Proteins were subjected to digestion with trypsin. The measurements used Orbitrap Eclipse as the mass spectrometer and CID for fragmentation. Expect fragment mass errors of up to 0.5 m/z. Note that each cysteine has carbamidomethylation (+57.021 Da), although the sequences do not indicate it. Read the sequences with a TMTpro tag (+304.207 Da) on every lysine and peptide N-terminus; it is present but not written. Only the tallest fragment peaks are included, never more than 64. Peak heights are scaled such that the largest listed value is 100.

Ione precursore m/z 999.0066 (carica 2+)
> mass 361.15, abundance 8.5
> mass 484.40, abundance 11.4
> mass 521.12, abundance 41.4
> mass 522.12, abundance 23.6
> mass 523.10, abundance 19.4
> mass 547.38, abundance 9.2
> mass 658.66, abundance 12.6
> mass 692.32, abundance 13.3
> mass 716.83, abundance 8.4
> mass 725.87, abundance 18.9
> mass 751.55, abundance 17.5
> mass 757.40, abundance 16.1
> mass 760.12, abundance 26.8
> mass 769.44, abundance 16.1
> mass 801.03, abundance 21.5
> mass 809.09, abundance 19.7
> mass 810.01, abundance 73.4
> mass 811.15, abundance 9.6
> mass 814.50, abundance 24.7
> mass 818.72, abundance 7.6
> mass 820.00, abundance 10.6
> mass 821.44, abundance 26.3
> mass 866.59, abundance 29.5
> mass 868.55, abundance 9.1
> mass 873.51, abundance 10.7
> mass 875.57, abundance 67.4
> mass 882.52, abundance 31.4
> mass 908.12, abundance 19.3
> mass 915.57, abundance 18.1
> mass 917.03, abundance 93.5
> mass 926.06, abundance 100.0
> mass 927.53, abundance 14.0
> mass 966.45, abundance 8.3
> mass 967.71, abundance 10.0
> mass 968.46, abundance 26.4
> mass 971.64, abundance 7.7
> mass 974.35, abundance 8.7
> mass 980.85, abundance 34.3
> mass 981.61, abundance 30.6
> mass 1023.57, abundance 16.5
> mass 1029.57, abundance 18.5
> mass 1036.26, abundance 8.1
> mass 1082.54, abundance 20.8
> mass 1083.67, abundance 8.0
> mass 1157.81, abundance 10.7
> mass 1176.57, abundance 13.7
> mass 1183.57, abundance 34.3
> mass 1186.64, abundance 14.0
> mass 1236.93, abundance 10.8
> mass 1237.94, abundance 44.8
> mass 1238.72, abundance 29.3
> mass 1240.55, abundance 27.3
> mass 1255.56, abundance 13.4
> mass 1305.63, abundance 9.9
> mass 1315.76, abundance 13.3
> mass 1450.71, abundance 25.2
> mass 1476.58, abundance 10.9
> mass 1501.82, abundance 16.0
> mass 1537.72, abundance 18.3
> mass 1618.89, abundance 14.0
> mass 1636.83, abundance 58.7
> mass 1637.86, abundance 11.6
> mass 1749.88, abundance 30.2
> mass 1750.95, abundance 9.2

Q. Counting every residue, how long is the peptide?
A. 15 amino acid residues.

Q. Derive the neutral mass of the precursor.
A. Take the m/z, subtract 1.00728, multiply what remains by 2, and you get 1995.999 Da.

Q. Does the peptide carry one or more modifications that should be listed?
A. Negative.

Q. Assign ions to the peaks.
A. y(3) +LTQ 361.15; y(5) +SV 547.38; y(7) +PL 757.40; y(8) +G 814.50; y(9) +T 915.57; y(10) +N 1029.57; y(11) +F 1176.57; y(12) +E 1305.63; b(3) +EEE 692.32; b(4) +E 821.44; b(5) +F 968.46; b(6) +N 1082.54; b(7) +T 1183.57; b(8) +G 1240.55; b(10) +PL 1450.71; b(11) +S 1537.72; b(12) +V 1636.83; b(13) +L 1749.88; b(12)-H2O 1618.89; b(6) 13C 1083.67; b(12) 13C 1637.86; b(13) 13C 1750.95

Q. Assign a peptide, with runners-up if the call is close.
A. EEEEFNTGPLSVLTQ
P(correct): 0.99

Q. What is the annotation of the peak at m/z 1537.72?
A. Assignment for m/z 1537.72: b(11), i.e. the first 11 residues (EEEEFNTGPLS), charge 1+.

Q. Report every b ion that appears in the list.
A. b3, b4, b5, b6, b7, b8, b10, b11, b12 and b13.

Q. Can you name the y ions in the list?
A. y3, y5, y7, y8, y9, y10, y11 and y12.